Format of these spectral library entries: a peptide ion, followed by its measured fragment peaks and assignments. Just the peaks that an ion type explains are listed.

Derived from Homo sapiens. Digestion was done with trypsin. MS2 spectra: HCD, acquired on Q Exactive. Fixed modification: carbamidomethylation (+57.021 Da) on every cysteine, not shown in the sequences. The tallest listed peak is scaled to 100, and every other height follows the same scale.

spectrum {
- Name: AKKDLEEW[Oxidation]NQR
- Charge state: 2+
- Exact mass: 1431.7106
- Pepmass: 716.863
M/Z  Abundance  assignment
175.119  16  y1
200.139  24  b2
244.130  3  int(KD)
257.197  5  int(KK)
328.234  3  b3
400.192  3  y3-NH3
417.222  3  y3
443.260  12  b4
485.308  4  int(KKDL)
556.347  4  b5
601.283  100  y4-H2O
608.288  3  y9-H2O++
608.786  4  y9-NH3++
617.296  41  y9++
619.294  25  y4
681.344  10  y10++
685.390  4  b6
707.856  20  parent-H2O++
748.336  24  y5
814.429  26  b7
877.377  41  y6
972.448  3  y7-H2O
990.461  46  y7
1087.473  4  y8-H2O
1105.489  81  y8
1216.561  4  y9-NH3
1233.582  47  y9
1258.609  3  b10
}
Reliability: strong, 90%

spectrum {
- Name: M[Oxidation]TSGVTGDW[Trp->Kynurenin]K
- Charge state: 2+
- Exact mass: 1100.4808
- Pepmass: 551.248
M/Z  Abundance  assignment
129.102  30  y1-H2O
130.086  13  y1-NH3
147.113  17  y1
157.097  25  int(GV)
185.092  16  b2-CH4SO
201.123  2  int(VT)
221.095  33  a2
226.118  2  int(SGV-H2O)
231.080  10  b2-H2O
244.128  6  int(SGV)
249.090  57  b2
258.145  2  int(GVT)
272.122  2  b3-CH4SO
274.102  11  int(TGD)
306.107  3  int(DW[Trp->Kynurenin])
318.111  2  b3-H2O
320.160  32  y2-NH3
337.187  50  y2
375.132  5  b4-H2O
393.143  6  b4
428.213  2  b5-CH4SO
452.212  8  y3
464.175  9  int(TGDW[Trp->Kynurenin])
468.725  11  y9-H2O++
474.201  5  b5-H2O
509.235  40  y4
519.248  2  parent-CH4SO++
542.239  5  parent-H2O++
592.268  8  y5-H2O
610.282  89  y5
709.349  18  y6
748.362  3  y7-H2O
766.371  52  y7
835.391  14  y8-H2O
853.403  100  y8
936.438  3  y9-H2O
954.447  23  y9
}
Reliability: strong, 90%

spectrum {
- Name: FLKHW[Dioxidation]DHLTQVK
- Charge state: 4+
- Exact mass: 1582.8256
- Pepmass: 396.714
M/Z  Abundance  assignment
101.071  4  Imm-Q
110.071  16  Imm-H
120.081  100  Imm-F
129.102  49  y1-H2O
130.086  12  y1-NH3
147.113  17  y1
228.171  1  y2-H2O
230.113  6  int(TQ)
233.165  11  a2
242.186  2  int(LK)
246.181  7  y2
253.093  1  int(DH)
261.160  2  b2
329.181  2  int(TQV)
332.827  1  b7+++
356.135  2  int(HW[Dioxidation])
356.229  2  y3-H2O
357.213  4  y3-NH3
363.218  2  y6++
374.239  2  y3
392.209  1  parent-H2O++++
392.461  1  parent-NH3++++
399.200  1  y9+++
399.534  1  y9+++ 13C
441.898  3  y10+++
471.162  4  int(HW[Dioxidation]D)
475.287  13  y4
479.593  6  y11+++
498.738  8  b7++
521.254  2  y8-NH3++
529.767  3  y8++
555.277  3  b8++
588.371  5  y5
589.291  5  y9-H2O++
596.798  4  b9-H2O++
598.296  21  y9++
605.804  2  b9++
608.217  3  int(HW[Dioxidation]DH)
662.344  3  y10++
725.427  2  y6
840.452  2  y7
1041.502  1  y8-NH3
1058.525  2  y8
}
Reliability: strong, 90%